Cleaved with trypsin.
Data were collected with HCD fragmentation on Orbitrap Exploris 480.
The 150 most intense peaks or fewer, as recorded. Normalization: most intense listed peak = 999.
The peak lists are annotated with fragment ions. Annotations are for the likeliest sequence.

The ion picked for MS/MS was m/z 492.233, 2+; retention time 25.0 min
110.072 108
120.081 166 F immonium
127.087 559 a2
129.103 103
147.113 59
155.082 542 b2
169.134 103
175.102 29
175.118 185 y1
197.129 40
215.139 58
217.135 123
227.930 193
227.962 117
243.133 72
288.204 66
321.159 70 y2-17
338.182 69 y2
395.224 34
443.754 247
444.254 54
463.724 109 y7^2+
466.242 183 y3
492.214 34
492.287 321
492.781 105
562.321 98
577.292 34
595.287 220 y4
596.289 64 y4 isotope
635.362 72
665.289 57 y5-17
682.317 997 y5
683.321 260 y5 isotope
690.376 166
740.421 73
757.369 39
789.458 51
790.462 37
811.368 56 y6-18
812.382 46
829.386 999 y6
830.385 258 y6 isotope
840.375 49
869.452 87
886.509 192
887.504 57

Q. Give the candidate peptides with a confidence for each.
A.
#1 GPFSEQYR [very strong]

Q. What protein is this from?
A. 2',3'-cyclic-nucleotide 3'-phosphodiesterase (CNP, A0A0P6J5G8, Heterocephalus glaber), residues 94 to 101 (other genes whose proteins hold it: 1).

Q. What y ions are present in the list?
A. y1, y2, y3, y4, y5, y6 and y7.